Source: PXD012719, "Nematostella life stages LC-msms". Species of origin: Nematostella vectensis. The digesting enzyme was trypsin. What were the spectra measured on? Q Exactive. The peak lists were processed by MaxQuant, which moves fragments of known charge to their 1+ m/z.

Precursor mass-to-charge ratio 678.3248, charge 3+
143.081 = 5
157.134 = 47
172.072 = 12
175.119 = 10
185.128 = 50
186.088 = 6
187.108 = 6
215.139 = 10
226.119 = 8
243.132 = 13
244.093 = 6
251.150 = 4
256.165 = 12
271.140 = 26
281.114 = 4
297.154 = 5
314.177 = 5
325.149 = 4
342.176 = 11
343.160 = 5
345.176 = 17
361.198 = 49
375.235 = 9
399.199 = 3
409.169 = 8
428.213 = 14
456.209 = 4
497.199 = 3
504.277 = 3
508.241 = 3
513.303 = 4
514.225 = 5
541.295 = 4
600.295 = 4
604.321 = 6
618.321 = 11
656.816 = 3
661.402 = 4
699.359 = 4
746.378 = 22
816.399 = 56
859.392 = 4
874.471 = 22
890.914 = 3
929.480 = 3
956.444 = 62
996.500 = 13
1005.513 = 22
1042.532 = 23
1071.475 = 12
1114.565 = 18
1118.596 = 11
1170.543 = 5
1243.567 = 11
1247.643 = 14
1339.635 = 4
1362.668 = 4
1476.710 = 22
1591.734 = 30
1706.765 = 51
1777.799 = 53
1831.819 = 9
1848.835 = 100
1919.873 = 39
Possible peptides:
  LAAADDNDELMKQNESLR (prob. 99%)
Precursor error: -0.3 ppm
Explained intensity: 56%
Cleavages seen: 16 of 17
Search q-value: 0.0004
Source protein: Uncharacterized protein (NEMVEDRAFT_v1g246748, A7SQE6)
Location: 789-806
Protein's organism: Nematostella vectensis
Order not fixed by the main ion series: S16-L17
Fragment annotation:
143.081 → AA internal
157.134 → a2
175.119 → y1
185.128 → b2
215.139 → EL-CO internal
243.132 → EL internal
244.093 → NE internal
256.165 → b3
375.235 → y3
504.277 → y4
618.321 → y5
746.378 → y6
874.471 → y7
1005.513 → y8
1118.596 → y9
1247.643 → y10
1362.668 → y11
1476.710 → y12
1591.734 → y13
1706.765 → y14
1777.799 → y15
1831.819 → y16-NH3
1848.835 → y16
1919.873 → y17